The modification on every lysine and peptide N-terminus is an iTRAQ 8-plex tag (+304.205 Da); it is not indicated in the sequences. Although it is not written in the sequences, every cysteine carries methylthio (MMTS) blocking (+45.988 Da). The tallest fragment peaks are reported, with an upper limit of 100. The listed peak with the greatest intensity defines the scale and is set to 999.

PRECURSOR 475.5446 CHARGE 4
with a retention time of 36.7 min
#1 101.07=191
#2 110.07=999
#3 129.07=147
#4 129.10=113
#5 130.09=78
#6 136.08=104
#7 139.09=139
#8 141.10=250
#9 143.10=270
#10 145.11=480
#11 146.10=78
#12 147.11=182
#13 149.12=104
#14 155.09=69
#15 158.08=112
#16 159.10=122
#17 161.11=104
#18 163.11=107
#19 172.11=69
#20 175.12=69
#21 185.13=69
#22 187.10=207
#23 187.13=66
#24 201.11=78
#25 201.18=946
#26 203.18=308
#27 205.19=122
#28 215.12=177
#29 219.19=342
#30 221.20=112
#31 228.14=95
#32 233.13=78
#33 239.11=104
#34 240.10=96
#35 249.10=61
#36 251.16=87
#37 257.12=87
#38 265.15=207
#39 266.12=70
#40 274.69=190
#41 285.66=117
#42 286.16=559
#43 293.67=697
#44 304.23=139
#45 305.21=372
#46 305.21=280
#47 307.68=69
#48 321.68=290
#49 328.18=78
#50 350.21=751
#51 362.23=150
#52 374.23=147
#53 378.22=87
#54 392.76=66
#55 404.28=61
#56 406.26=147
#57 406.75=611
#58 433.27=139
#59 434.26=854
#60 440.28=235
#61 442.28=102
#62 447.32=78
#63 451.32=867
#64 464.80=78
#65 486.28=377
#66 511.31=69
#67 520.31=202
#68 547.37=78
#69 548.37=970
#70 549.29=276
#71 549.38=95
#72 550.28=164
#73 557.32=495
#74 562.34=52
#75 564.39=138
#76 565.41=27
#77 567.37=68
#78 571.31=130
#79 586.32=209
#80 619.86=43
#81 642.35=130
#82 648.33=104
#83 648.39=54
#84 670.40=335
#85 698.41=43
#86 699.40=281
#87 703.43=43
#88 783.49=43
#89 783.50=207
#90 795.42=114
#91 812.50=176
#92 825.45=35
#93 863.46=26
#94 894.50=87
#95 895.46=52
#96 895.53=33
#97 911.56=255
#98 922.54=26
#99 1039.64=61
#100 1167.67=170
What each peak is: {"y1 +K": 451.32, "y2 +P": 548.37, "y2^2": 274.69, "b2^2 +SH": 265.15, "b3 +G": 586.32, "b3^2": 293.67, "b4 +L": 699.40, "b4^2": 350.21, "b5 +L": 812.50, "b5^2": 406.75, "b6 +V": 911.56, "b7 +Q": 1039.64, "b7^2": 520.31, "b8 +Q": 1167.67, "b9^2 +A": 619.86, "b7-H2O^2": 511.31, "Imm-H": 110.07, "tag ion": 305.21}
Sequences that fit:
  SHGLLVQQALPK 99%
Theoretical neutral mass: 1898.1563 Da; Explained intensity: 35%; Cleavages seen: 10 of 11; Protein match: Cytosolic 5'-nucleotidase 3A (NT5C3A, Q9H0P0); Location: 156-167; Organism: Homo sapiens; Measured neutral mass: 1898.149 Da; Residues the ladder does not order: S1-H2

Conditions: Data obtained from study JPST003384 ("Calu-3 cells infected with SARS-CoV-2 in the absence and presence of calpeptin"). The material is from Homo sapiens. Experimental condition: strain: Calu-3; material: cells. Protease: trypsin. These spectra were measured on TripleTOF 5600.